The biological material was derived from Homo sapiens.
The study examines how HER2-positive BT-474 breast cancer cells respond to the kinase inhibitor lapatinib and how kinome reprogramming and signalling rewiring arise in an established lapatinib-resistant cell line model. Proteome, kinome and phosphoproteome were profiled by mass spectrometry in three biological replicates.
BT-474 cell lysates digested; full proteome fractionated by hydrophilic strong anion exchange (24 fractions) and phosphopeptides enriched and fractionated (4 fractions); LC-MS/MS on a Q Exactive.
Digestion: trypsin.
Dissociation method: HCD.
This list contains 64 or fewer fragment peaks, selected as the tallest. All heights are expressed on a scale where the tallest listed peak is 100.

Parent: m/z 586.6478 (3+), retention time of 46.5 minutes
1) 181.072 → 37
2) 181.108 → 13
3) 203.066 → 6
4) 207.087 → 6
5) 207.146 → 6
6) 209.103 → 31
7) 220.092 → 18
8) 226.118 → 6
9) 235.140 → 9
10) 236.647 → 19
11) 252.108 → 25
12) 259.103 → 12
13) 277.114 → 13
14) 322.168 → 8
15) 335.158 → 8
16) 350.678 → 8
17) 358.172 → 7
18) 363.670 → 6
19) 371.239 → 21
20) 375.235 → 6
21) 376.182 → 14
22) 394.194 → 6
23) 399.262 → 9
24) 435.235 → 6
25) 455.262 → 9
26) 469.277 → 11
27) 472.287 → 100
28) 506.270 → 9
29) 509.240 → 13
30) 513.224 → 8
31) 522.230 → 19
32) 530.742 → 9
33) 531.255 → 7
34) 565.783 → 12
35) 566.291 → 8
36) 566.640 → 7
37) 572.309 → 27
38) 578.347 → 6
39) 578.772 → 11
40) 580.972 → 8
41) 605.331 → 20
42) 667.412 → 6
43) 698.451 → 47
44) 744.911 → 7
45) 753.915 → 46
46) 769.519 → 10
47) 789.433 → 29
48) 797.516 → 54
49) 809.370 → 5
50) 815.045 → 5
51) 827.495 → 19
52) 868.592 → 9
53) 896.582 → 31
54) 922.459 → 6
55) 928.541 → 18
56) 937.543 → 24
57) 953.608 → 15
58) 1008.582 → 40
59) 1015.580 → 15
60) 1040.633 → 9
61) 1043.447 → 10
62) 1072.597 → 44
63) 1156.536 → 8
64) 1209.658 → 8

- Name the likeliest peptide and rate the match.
  (+43.01)-HAPSLHGSTELLPLSR
Probability: 99%

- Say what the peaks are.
  y3 = 375.235, y4 = 472.287, y4²⁺ = 236.647, y6 = 698.451, y7 = 827.495, y8 = 928.541, y9 = 1015.580, y10 = 1072.597, y11 = 1209.658, y11²⁺ = 605.331, y14²⁺ = 753.915, y15²⁺ = 789.433, b1 = 181.072, b2 = 252.108, b10²⁺ = 530.742, y4-NH3 = 455.262, y14-H2O²⁺ = 744.911, parent-NH3³⁺ = 580.972, PSLH internal = 435.235

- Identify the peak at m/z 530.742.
  The peak at m/z 530.742 is the ion b10²⁺, which here means the first 10 residues (HAPSLHGSTE), charge 2+.

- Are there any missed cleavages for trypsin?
  No site was missed.

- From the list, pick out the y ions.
  y3, y4, y6, y7, y8, y9, y10, y11, y14 and y15.